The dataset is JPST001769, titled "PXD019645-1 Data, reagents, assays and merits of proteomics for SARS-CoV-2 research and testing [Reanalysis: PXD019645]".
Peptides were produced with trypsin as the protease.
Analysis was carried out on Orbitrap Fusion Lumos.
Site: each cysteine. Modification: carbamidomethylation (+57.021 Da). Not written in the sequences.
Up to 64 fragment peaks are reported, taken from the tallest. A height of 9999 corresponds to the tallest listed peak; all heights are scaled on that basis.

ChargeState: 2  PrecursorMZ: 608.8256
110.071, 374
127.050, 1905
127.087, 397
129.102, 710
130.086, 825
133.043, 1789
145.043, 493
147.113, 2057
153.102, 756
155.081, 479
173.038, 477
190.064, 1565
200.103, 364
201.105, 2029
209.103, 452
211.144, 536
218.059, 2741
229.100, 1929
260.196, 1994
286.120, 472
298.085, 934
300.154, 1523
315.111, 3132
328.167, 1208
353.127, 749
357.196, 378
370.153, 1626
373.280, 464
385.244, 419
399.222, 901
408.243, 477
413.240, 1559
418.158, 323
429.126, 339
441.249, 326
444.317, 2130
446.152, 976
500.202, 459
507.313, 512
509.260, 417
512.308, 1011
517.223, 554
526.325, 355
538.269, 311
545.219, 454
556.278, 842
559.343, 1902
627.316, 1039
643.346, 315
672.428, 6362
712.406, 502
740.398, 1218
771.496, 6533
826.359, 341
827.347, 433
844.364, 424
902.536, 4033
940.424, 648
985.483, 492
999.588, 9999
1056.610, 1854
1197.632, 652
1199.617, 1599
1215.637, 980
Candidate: CGPMVLDALIK
Chance of being right: 0.99
Theoretical neutral mass: 1215.6356 Da
Explained intensity: 76%
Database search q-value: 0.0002
Ions assigned:
127.087  internal GP-CO
129.102  y1-H2O
130.086  y1-NH3
133.043  a1
147.113  y1
155.081  internal GP
190.064  a2
201.105  internal PM-CO
218.059  b2
229.100  internal PM
260.196  y2
286.120  internal GPM
300.154  internal LDA
315.111  b3
328.167  internal PMV
373.280  y3
399.222  internal VLDA
413.240  internal LDAL
418.158  a4
441.249  internal PMVL
444.317  y4
446.152  b4
517.223  a5
545.219  b5
556.278  internal PMVLD
559.343  y5
627.316  internal PMVLDA
672.428  y6
771.496  y7
826.359  b8-H2O
844.364  b8
902.536  y8
999.588  y9
1056.610  y10